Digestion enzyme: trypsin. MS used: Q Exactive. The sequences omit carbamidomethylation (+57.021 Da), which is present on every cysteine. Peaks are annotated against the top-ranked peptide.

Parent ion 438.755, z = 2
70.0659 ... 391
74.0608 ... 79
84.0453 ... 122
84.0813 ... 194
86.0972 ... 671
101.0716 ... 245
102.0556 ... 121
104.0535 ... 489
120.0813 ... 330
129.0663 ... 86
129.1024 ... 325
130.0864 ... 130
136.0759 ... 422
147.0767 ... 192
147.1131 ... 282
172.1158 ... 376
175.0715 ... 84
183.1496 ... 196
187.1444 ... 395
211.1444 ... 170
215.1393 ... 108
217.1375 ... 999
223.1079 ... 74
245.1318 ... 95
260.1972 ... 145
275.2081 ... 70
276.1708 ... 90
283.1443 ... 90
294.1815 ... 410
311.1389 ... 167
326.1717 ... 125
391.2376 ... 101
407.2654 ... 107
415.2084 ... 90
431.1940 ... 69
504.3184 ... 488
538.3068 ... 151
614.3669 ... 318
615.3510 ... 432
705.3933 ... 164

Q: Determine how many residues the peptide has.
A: Residues: 7.

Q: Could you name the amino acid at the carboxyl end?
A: Lysine, K.

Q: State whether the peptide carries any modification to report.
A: No modifications to list.

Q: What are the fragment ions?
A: 147.1131 [y1+], 294.1815 [y2+], 407.2654 [y3+], 504.3184 [y4+], 245.1318 [b2+], 129.1024 [y1-H2O+], 130.0864 [y1-NH3+], 276.1708 [y2-H2O+], 615.3510 [y5-NH3+], 217.1375 [a2+], 183.1496 [internal PL-CO], 211.1444 [internal PL], 70.0659 [Imm-P], 84.0453 [Imm-Q-NH3], 84.0813 [Imm-K-NH3], 86.0972 [Imm-L/I], 101.0716 [Imm-Q], 104.0535 [Imm-M], 120.0813 [Imm-F]

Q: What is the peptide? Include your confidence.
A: MIQPLFK
Reliability: confident

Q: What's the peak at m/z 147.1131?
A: The identity of the m/z 147.1131 peak is y1+: the last residue (K), charge 1+.